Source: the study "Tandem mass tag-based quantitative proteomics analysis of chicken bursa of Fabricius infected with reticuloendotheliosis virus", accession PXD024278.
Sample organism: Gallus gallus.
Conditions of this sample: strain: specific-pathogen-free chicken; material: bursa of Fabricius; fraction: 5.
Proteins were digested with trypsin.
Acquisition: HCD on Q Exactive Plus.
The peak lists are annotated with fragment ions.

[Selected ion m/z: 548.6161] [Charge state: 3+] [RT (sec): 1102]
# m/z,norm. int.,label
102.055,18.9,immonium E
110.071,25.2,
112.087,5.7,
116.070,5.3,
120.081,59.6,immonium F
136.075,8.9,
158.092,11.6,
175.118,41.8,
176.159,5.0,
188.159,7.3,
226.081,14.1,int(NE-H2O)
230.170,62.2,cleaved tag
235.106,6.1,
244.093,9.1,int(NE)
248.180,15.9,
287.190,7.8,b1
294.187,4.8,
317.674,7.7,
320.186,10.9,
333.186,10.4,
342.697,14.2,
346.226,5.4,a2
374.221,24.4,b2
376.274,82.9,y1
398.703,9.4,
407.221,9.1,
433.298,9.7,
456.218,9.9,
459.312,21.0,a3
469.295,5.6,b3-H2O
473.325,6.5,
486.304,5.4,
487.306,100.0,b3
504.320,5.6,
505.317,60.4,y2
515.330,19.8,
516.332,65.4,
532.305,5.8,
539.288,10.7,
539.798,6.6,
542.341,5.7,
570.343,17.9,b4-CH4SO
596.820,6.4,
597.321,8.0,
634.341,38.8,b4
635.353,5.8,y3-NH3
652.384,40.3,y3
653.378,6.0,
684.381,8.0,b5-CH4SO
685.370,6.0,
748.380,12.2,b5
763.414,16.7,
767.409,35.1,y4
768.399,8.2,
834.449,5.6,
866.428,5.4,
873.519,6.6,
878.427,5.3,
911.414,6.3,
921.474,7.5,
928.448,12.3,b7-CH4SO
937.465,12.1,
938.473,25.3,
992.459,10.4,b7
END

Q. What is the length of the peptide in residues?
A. The peptide has 10 residues.

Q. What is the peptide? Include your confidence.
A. (tmt)-GSLM(ox)NEDFEK(tmt)
Certainty: 0.99

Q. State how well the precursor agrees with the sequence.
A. The computed m/z is 548.6165; the error is therefore -0.8 ppm.

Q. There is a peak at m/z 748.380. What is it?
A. m/z 748.380 corresponds to b5, i.e. the first 5 residues (GSLMN), charge 1+.

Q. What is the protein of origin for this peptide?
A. Protein kinase C and casein kinase substrate in neurons protein 2 (PACSIN2, O13154), residues 102 to 111.

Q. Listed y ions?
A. y1, y2, y3 and y4.